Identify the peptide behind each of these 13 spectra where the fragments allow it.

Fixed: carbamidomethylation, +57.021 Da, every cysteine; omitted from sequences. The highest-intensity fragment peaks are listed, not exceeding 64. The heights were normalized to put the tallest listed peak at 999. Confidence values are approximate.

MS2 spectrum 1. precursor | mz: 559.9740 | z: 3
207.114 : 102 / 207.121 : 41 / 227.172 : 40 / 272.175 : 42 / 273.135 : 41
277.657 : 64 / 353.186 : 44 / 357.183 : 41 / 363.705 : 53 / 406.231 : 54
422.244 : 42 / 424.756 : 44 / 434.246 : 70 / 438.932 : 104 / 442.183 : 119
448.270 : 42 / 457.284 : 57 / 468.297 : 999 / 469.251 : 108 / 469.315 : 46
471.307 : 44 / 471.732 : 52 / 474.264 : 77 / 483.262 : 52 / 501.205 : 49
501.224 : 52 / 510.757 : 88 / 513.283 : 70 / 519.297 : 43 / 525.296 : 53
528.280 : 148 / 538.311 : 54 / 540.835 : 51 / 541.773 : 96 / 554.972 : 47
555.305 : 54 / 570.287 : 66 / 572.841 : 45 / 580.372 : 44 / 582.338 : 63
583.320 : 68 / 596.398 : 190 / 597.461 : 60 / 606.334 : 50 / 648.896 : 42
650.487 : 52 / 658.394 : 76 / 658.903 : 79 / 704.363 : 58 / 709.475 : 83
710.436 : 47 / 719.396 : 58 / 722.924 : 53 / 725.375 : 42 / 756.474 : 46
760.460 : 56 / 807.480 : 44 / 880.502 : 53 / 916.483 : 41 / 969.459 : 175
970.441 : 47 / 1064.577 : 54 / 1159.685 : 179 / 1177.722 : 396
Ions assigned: 468.30 is y4, 1177.72 is y10, 596.40 is y5, 1159.69 is y10-H2O, 969.46 is b8, 438.93 is y11+++, 207.11 is a2, 541.77 is b9++, 709.48 is y6, 540.84 is y9++, 501.21 is b4, 272.18 is y2, 648.90 is y11-H2O++, 357.18 is internal NEL
Best hit: SFEHPKNELKPVPR
Assignment confidence: 0.90

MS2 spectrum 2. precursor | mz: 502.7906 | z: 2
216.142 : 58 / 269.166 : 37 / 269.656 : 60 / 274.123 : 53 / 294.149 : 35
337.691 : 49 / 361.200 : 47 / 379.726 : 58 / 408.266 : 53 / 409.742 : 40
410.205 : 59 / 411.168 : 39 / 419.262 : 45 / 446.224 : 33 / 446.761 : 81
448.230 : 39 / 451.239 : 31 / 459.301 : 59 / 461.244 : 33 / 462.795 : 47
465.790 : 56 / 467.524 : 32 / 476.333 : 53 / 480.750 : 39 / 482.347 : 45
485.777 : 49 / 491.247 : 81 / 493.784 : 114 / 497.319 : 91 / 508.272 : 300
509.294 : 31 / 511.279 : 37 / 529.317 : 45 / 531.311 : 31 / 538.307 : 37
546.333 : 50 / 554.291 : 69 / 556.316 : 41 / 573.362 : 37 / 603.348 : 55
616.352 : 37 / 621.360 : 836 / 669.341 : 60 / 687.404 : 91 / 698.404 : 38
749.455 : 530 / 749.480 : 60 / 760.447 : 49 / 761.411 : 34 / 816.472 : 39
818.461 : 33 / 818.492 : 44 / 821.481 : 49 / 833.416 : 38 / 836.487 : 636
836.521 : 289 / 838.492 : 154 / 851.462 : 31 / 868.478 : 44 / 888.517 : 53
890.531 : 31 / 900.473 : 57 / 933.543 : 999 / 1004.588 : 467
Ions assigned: 933.54 is y7, 621.36 is y4, 836.49 is y6, 749.46 is y5, 508.27 is y3, 493.78 is parent-H2O++, 497.32 is b5, 491.25 is y3-NH3, 603.35 is y4-H2O, 361.20 is y2, 409.74 is y6-H2O++
Best hit: APSKIFWR
Assignment confidence: 0.99

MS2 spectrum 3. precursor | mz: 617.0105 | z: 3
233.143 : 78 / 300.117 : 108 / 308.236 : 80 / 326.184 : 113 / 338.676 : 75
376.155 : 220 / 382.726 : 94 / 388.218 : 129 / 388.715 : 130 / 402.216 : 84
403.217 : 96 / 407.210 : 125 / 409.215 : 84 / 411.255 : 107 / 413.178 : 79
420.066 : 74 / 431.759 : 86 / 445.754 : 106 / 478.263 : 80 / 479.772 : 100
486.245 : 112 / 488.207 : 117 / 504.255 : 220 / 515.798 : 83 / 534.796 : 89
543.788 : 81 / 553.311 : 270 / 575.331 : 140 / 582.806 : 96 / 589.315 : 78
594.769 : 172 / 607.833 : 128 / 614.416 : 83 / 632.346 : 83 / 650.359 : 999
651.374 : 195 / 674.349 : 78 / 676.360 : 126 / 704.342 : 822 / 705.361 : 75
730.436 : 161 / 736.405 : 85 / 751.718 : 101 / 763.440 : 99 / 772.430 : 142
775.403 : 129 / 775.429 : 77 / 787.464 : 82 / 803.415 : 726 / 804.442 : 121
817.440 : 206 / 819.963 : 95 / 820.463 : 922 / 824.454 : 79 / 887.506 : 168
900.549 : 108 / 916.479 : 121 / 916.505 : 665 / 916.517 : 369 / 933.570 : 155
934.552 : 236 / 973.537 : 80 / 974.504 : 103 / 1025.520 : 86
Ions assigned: 650.36 is y5, 820.46 is y7, 704.34 is b6, 803.42 is b7, 916.52 is y8-NH3, 553.31 is y4, 376.16 is internal PYD, 407.21 is b3, 916.48 is b8, 763.44 is y6, 534.80 is b10-H2O++, 402.22 is y7-NH3++, 632.35 is y5-H2O
Best hit: SYRAPEVILGLPYDKK
Assignment confidence: 0.90

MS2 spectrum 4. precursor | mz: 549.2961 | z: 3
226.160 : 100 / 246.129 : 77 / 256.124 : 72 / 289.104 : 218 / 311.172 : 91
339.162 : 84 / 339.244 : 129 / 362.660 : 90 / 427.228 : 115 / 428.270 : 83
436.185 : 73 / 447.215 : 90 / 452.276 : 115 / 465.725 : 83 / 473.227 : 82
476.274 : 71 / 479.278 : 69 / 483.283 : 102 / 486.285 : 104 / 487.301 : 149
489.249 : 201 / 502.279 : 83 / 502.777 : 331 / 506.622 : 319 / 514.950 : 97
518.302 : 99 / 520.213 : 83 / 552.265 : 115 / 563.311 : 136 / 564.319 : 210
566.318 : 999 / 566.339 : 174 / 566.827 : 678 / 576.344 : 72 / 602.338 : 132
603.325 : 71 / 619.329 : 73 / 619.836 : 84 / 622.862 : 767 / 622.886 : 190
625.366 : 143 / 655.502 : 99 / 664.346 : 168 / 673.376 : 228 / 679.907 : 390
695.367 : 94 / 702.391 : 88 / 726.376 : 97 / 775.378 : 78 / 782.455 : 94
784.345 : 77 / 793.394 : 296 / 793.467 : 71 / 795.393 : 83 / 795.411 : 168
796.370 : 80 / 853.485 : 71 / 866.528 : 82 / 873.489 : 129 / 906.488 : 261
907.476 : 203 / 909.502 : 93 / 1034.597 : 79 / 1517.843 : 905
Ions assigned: 566.32 is y9++, 1517.84 is y12, 622.86 is y10++, 793.39 is y6, 906.49 is y7, 289.10 is b3, 664.35 is y5, 563.31 is y4, 339.24 is internal LPK, 775.38 is y6-H2O, 853.49 is b8
Best hit: GACLLPKIETMREK
Assignment confidence: 0.90
Taxon: Bos taurus

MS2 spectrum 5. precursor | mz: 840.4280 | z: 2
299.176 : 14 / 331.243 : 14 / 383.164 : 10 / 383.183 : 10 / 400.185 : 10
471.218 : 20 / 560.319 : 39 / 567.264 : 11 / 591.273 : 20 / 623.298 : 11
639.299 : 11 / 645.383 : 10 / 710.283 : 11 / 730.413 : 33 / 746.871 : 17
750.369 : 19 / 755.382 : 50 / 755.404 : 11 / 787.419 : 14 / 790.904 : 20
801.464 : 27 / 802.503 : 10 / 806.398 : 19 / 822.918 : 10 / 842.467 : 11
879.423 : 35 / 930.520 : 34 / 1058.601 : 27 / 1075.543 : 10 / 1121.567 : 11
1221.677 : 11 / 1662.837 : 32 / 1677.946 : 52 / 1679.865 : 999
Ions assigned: 1679.87 is parent, 755.38 is y13++, 560.32 is y5, 879.42 is b7, 730.41 is y7, 801.46 is y8, 1058.60 is y10, 790.90 is y14++, 750.37 is b6, 746.87 is y13-NH3++, 331.24 is y3, 299.18 is b3, 1221.68 is y11
Best hit: VAQCYKEAGLNDIAK
Assignment confidence: 0.90

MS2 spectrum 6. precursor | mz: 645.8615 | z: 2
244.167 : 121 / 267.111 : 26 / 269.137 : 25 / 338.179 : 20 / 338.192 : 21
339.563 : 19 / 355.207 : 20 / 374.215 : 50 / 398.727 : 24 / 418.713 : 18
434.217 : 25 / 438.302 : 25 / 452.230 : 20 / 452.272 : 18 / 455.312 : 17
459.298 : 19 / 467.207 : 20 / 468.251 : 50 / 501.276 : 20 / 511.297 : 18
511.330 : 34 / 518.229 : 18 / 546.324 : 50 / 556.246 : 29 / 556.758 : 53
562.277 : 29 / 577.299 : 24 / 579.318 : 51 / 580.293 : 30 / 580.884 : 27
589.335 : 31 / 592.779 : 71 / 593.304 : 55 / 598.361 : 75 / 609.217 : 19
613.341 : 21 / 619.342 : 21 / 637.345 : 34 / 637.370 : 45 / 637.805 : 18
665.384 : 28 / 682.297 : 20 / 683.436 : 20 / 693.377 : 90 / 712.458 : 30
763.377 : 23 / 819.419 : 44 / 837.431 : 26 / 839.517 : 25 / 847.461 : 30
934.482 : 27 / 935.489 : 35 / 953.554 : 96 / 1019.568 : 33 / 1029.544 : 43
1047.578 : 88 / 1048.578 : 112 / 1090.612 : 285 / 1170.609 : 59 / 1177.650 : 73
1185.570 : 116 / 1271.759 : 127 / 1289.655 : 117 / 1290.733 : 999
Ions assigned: 1290.73 is parent, 1090.61 is y10, 244.17 is y2, 1048.58 is b10 13C, 953.55 is y9, 693.38 is b6, 1047.58 is b10, 598.36 is y6, 1177.65 is y11, 819.42 is b8-H2O, 1029.54 is b10-H2O, 511.33 is y5, 637.35 is parent-NH3++, 1019.57 is a10, 589.34 is y11++, 580.29 is b5, 562.28 is b5-H2O, 665.38 is a6, 934.48 is b9, 837.43 is b8, 839.52 is y8, 434.22 is b4-H2O, 763.38 is b7-NH3, 338.19 is b3, 467.21 is internal SHNQ, 452.23 is b4
Best hit: LSHNQLSGPIPK
Assignment confidence: 0.99

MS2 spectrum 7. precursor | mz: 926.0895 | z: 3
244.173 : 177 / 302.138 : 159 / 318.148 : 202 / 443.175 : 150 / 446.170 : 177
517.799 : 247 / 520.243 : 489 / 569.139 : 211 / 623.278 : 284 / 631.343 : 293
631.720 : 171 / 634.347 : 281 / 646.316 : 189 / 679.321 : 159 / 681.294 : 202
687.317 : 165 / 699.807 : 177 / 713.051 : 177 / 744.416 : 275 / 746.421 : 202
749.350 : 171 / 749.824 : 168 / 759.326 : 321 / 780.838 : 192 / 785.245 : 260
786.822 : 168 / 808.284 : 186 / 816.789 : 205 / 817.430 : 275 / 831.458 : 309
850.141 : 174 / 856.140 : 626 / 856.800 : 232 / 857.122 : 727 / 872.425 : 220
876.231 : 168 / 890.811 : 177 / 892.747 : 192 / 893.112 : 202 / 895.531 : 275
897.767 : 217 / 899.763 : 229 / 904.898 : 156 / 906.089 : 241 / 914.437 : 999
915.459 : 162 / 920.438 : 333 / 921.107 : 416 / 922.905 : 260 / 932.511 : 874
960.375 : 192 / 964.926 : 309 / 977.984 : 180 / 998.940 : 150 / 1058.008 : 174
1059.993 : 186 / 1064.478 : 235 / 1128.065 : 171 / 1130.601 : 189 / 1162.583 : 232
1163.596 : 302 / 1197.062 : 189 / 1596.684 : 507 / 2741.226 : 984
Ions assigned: 1596.68 is b16-H2O, 1163.60 is y10 13C, 744.42 is y6, 922.91 is b18++, 1064.48 is b21-H2O++, 1162.58 is y10, 915.46 is y8-NH3
Best hit: SGFTEATKGCCGTGTVETTSLLCNPK
Assignment confidence: 0.60

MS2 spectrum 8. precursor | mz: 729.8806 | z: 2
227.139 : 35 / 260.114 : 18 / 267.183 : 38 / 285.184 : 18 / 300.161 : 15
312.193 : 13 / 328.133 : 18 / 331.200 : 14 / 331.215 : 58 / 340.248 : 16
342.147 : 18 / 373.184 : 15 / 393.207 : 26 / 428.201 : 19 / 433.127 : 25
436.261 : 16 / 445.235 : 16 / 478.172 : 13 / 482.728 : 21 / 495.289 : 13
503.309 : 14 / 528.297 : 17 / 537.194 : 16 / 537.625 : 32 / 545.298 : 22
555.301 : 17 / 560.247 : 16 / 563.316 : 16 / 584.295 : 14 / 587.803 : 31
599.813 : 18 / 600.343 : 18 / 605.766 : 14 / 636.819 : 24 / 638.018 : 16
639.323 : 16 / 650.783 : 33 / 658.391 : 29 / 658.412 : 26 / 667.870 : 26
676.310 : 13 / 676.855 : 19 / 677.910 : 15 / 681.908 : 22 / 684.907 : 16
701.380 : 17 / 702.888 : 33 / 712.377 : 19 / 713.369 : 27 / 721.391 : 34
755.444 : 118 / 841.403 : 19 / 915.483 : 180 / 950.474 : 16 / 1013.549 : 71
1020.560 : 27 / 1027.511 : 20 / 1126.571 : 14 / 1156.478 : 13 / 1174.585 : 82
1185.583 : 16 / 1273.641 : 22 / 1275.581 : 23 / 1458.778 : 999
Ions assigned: 915.48 is y8, 755.44 is y7, 1174.59 is y10, 1013.55 is b9, 331.22 is y3, 267.18 is b3-H2O, 587.80 is y10++, 658.39 is y6, 545.30 is y5, 1273.64 is y11, 428.20 is b4-NH3, 701.38 is y12++, 445.24 is b4, 1185.58 is b11, 584.30 is b11-H2O++
Best hit: GKVCVCPIVDGVR
Assignment confidence: 0.99

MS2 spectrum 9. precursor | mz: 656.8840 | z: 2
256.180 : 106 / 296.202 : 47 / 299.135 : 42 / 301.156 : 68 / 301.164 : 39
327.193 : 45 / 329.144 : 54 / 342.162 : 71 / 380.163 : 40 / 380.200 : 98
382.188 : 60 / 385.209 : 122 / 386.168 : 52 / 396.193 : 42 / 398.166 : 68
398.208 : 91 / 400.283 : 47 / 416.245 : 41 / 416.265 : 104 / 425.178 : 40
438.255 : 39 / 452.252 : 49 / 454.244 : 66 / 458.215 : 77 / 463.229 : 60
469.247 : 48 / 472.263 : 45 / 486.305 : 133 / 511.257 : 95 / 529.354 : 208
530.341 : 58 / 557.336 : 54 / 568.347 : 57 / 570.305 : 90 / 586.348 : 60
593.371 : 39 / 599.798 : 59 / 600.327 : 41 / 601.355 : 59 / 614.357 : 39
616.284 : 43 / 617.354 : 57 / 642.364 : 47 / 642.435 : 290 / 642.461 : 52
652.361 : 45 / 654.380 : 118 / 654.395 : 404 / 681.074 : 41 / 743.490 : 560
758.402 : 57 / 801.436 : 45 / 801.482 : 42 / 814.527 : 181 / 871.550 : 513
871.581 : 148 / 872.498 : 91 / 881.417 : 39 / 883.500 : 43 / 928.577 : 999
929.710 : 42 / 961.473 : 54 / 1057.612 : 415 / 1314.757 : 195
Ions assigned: 928.58 is y9, 743.49 is y6, 871.55 is y8, 1057.61 is y10, 642.44 is y5, 529.35 is y4, 814.53 is y7, 385.21 is b4, 416.27 is y3, 570.31 is b7
Best hit: AAIEGGATIIQLR
Assignment confidence: 0.99

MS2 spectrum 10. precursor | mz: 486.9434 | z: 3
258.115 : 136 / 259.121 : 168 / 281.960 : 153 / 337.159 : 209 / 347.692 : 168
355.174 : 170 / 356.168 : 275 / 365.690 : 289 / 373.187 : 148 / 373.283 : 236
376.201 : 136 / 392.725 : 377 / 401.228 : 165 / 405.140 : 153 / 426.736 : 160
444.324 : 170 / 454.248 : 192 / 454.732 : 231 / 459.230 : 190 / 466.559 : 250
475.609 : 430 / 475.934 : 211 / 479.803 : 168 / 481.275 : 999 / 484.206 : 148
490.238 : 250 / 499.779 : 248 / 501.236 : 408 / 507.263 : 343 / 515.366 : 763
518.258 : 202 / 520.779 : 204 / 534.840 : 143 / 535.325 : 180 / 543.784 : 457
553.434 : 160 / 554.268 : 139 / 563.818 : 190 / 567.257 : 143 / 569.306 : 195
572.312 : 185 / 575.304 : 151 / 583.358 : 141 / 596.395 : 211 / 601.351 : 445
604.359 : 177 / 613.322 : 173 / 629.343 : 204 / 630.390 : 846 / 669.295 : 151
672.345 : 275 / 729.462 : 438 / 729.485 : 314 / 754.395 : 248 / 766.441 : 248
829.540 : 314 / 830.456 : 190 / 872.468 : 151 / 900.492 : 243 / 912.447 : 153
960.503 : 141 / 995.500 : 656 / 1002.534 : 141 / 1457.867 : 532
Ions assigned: 481.28 is parent-NH3+++, 630.39 is y6, 515.37 is y5, 543.78 is b10++, 601.35 is y11++, 729.46 is y7, 501.24 is b4, 365.69 is b6++, 373.28 is y3, 629.34 is b5, 535.33 is y10-NH3++, 444.32 is y4, 479.80 is y9++, 484.21 is b4-NH3, 534.84 is y10-H2O++
Best hit: KEDQKTVDAALIK
Assignment confidence: 0.99

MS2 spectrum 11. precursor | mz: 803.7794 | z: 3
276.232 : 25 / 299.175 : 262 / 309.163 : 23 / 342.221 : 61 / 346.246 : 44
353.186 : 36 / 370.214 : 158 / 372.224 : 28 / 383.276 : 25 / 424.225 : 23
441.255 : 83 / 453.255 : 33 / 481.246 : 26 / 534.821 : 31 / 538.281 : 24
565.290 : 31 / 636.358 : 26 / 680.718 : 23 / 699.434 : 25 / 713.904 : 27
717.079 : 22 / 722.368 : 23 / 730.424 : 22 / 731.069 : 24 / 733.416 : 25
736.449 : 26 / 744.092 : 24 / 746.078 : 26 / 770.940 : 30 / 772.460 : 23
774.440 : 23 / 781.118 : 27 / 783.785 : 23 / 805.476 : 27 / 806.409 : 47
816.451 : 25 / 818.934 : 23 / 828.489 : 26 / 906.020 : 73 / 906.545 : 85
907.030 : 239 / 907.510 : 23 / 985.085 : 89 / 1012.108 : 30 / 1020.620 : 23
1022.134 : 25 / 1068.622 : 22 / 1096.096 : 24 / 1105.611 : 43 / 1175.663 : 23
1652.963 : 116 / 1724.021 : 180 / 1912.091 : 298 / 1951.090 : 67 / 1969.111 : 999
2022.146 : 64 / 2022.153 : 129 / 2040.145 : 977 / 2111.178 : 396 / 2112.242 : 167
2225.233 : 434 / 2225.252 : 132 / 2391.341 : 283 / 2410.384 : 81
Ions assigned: 1969.11 is y18, 2040.15 is y19, 2225.23 is y21, 2111.18 is y20, 1912.09 is y17, 299.18 is b3, 1724.02 is y15, 370.21 is b4, 1652.96 is y14, 441.26 is b5, 906.02 is y16++, 1951.09 is y18-H2O, 2022.15 is y19-H2O, 346.25 is y3, 353.19 is b4-NH3, 713.90 is y12++, 481.25 is b6-NH3, 424.23 is b5-NH3, 730.42 is y6
Best hit: ALNAAGTSAILRLPENSPTWAKK
Assignment confidence: 0.90

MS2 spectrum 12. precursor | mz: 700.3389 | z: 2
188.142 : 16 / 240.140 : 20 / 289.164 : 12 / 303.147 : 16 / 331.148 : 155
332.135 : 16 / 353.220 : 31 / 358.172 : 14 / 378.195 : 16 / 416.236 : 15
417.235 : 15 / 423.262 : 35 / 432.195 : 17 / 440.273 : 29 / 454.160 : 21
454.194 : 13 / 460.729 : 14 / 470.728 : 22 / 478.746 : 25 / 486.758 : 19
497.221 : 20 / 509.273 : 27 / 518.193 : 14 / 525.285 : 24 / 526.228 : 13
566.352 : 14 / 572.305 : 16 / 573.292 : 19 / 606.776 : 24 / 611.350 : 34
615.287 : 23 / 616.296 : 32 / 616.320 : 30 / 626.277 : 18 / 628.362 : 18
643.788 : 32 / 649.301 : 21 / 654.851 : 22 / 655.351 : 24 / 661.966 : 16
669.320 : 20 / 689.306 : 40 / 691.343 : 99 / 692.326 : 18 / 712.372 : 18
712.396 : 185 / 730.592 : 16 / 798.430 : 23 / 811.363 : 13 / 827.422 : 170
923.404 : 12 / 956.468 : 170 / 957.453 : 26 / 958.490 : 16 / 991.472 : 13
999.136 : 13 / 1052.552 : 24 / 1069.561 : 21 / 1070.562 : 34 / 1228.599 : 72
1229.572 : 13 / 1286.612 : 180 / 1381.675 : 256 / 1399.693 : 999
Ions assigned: 1399.69 is parent, 712.40 is y6, 1286.61 is y11, 827.42 is y7, 956.47 is y8, 331.15 is b3, 691.34 is parent-H2O++, 611.35 is y5, 440.27 is y3, 478.75 is y8++, 606.78 is y10-NH3++, 615.29 is y10++, 1069.56 is y9, 303.15 is a3, 1229.57 is y10
Best hit: LGCIEDTGNHKR
Assignment confidence: 0.99

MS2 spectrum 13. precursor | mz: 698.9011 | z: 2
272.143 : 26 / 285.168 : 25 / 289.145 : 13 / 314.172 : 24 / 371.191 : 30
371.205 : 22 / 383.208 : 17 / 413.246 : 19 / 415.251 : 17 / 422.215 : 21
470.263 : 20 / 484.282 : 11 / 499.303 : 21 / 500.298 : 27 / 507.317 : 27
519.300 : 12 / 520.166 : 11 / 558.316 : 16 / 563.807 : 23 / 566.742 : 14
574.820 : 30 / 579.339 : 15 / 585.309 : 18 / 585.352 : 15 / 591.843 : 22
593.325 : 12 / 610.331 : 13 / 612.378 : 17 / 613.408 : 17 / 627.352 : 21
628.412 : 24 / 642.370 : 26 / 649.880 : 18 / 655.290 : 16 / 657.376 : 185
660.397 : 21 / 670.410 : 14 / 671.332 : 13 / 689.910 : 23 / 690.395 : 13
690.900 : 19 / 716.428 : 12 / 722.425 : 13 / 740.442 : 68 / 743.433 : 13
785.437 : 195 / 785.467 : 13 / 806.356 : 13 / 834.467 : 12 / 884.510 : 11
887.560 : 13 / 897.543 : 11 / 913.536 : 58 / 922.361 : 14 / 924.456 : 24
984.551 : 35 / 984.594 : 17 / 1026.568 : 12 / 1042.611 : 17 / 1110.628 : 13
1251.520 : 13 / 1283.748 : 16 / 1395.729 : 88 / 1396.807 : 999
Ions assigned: 1396.81 is parent, 785.44 is y7, 657.38 is y6, 740.44 is b7, 913.54 is y8, 642.37 is y12++, 689.91 is parent-H2O++, 413.25 is b4, 690.90 is parent-NH3++ 13C, 612.38 is b6, 722.43 is b7-H2O, 690.40 is parent-NH3++, 484.28 is b5
Best hit: IGIEAKQPNSAIR
Assignment confidence: 0.90

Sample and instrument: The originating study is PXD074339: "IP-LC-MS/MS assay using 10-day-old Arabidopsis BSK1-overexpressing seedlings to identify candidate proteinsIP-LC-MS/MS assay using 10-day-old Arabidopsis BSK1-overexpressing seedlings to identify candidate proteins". The sample analysed here came from Arabidopsis thaliana. Recorded for this sample: material: seedlings; time: 10 days; extract: anti-GFP immunoprecipitation. The peptides come from proteins digested with trypsin. Instrument and fragmentation method: timsTOF Pro, CID.